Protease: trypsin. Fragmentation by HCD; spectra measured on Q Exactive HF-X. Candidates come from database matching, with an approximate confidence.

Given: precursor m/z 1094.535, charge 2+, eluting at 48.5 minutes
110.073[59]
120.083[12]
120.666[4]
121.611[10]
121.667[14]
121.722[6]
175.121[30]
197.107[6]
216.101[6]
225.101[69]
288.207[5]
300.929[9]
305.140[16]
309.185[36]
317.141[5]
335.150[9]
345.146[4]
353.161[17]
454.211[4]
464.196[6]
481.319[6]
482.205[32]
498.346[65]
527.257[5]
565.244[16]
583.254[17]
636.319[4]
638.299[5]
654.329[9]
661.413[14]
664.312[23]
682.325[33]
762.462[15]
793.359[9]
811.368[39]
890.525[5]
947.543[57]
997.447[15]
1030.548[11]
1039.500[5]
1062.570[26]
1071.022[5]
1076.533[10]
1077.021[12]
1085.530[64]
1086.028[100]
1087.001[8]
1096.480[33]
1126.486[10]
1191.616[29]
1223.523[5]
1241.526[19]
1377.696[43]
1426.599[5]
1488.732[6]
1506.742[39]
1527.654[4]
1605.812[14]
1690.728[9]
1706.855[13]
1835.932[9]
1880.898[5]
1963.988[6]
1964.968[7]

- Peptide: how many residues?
  Peptide length = 18 residues.

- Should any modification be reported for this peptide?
  No modification to report.

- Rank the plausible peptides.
  HSQETVEWEDGQTYPLIR
Certainty: 99%

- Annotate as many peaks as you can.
  175.121: y1+, 288.207: y2+, 498.346: y4+, 661.413: y5+, 762.462: y6+, 890.525: y7+, 947.543: y8+, 1062.570: y9+, 1191.616: y10+, 1377.696: y11+, 1506.742: y12+, 1605.812: y13+, 1706.855: y14+, 225.101: b2+, 353.161: b3+, 482.205: b4+, 583.254: b5+, 682.325: b6+, 811.368: b7+, 997.447: b8+, 1126.486: b9+, 1241.526: b10+, 1426.599: b12+, 1527.654: b13+, 1690.728: b14+, 481.319: y4-NH3+, 1488.732: y12-H2O+, 335.150: b3-H2O+, 464.196: b4-H2O+, 565.244: b5-H2O+, 664.312: b6-H2O+, 793.359: b7-H2O+, 1223.523: b10-H2O+, 197.107: a2+, 454.211: a4+, 654.329: a6+, 1085.530: prec-H2O++, 1086.028: prec-NH3++, 216.101: int. SQ, 345.146: int. SQE, 110.073: immonium H

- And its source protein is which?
  Large ribosomal subunit protein bL31B (rpmE2, A0AAW9JW86, Carnobacterium maltaromaticum), residues 30 to 47.